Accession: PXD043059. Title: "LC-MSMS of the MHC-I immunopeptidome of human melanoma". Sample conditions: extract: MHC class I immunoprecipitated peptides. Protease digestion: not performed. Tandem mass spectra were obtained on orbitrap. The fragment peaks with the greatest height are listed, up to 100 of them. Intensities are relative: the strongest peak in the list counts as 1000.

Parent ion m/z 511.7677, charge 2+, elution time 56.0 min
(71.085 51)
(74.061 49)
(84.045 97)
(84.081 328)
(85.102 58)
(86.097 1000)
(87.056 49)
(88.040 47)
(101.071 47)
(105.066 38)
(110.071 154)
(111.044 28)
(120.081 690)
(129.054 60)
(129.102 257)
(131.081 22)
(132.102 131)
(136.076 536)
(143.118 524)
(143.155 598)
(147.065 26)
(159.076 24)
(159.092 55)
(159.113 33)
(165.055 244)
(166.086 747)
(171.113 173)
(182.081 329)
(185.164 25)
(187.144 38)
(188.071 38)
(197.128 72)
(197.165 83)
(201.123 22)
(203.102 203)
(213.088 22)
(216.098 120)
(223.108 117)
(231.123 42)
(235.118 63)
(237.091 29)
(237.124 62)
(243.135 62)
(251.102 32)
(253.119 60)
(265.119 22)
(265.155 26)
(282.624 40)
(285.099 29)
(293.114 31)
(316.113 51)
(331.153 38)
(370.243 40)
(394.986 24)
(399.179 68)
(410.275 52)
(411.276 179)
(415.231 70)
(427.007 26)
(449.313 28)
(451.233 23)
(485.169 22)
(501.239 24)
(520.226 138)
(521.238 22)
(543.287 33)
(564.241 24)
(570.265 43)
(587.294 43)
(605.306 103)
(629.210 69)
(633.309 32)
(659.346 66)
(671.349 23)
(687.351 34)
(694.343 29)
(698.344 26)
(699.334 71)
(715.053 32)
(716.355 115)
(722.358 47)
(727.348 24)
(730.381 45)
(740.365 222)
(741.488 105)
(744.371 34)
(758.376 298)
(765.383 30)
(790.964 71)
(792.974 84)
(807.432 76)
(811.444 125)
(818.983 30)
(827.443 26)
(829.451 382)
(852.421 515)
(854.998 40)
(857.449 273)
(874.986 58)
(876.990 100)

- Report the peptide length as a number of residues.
  It contains 9 residues.

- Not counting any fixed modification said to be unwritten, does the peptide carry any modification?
  No reportable modification.

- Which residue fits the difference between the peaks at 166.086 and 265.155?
  They sit 99.069 apart, and that matches valine (V) (residue mass 99.068).

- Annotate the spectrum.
  166.086 y1, 265.155 y2, 765.383 y6, 852.421 y7, 171.113 b2, 543.287 b5, 671.349 b6, 758.376 b7, 857.449 b8, 740.365 b7-H2O, 143.118 a2, 730.381 a7, 829.451 a8, 501.239 internal SERQ, 84.045 imm E-H2O, 86.097 imm L/I, 101.071 imm Q, 120.081 imm F

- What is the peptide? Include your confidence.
  GLSERQSVF (high)

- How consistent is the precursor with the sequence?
  Taking 511.7669 as the calculated m/z, the error equals +1.6 ppm.

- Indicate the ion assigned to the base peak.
  m/z 86.097 represents imm L/I, namely the immonium ion of leucine or isoleucine.

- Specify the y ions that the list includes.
  y1, y2, y6 and y7.

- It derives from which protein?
  Small subunit processome component 20 homolog (UTP20, O75691), residues 668 to 676.